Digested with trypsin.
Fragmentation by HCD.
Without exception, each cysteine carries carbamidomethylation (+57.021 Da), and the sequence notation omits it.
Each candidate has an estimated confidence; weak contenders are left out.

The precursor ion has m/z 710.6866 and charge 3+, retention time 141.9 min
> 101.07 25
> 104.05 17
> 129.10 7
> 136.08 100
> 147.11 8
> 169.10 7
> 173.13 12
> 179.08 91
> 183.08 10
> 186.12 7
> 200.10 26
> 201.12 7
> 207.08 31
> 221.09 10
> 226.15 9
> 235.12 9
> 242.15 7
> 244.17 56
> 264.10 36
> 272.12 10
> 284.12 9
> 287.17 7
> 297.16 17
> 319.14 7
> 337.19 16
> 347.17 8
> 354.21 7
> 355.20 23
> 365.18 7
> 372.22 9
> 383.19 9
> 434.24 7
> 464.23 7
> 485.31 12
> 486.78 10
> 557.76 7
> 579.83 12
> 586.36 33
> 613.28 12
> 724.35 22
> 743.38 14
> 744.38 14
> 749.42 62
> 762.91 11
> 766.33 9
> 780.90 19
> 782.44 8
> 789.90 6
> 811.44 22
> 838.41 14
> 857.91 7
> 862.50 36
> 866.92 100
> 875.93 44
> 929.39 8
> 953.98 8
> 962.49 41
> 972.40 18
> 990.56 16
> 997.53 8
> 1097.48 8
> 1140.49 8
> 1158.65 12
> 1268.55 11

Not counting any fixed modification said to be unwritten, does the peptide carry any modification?
The answer is yes: carbamylation on the N-terminus.

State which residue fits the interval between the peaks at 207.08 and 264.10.
The observed gap, 57.02, agrees with the residue mass of glycine (G), 57.02.

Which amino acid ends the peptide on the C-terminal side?
Lysine (K).

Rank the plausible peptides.
  [+43.0058]-YGMNPHQTPAQLYTLQPK: 99%

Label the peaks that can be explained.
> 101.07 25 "imm(Q)"
> 104.05 17 "imm(M)"
> 129.10 7 "y1-H2O"
> 136.08 100 "imm(Y)"
> 147.11 8 "y1"
> 169.10 7 "PA internal"
> 173.13 12 "?"
> 179.08 91 "a1"
> 183.08 10 "?"
> 186.12 7 "?"
> 200.10 26 "AQ internal"
> 201.12 7 "?"
> 207.08 31 "b1"
> 221.09 10 "?"
> 226.15 9 "y2-H2O"
> 235.12 9 "PH internal"
> 242.15 7 "QL internal"
> 244.17 56 "y2"
> 264.10 36 "b2"
> 272.12 10 "?"
> 284.12 9 "?"
> 287.17 7 "?"
> 297.16 17 "PAQ internal"
> 319.14 7 "?"
> 337.19 16 "?"
> 347.17 8 "?"
> 354.21 7 "y3-H2O"
> 355.20 23 "y3-NH3"
> 365.18 7 "?"
> 372.22 9 "y3"
> 383.19 9 "?"
> 434.24 7 "?"
> 464.23 7 "PHQT internal"
> 485.31 12 "y4"
> 486.78 10 "y8-H2O²⁺"
> 557.76 7 "?"
> 579.83 12 "y10²⁺"
> 586.36 33 "y5"
> 613.28 12 "?"
> 724.35 22 "?"
> 743.38 14 "?"
> 744.38 14 "?"
> 749.42 62 "y6"
> 762.91 11 "y13²⁺"
> 766.33 9 "?"
> 780.90 19 "?"
> 782.44 8 "?"
> 789.90 6 "?"
> 811.44 22 "y14²⁺"
> 838.41 14 "?"
> 857.91 7 "?"
> 862.50 36 "y7"
> 866.92 100 "?"
> 875.93 44 "?"
> 929.39 8 "?"
> 953.98 8 "y17-NH3²⁺"
> 962.49 41 "y17²⁺"
> 972.40 18 "b8"
> 990.56 16 "y8"
> 997.53 8 "?"
> 1097.48 8 "?"
> 1140.49 8 "b10"
> 1158.65 12 "y10"
> 1268.55 11 "b11"

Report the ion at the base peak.
The m/z 136.08 peak is imm(Y), meaning the immonium ion of tyrosine.

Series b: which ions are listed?
b1, b2, b8, b10 and b11.

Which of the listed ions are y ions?
y1, y2, y3, y4, y5, y6, y7, y8, y10, y13, y14 and y17.

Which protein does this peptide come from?
Bifunctional purine biosynthesis protein ATIC (ATIC, P31939), residues 208 to 225.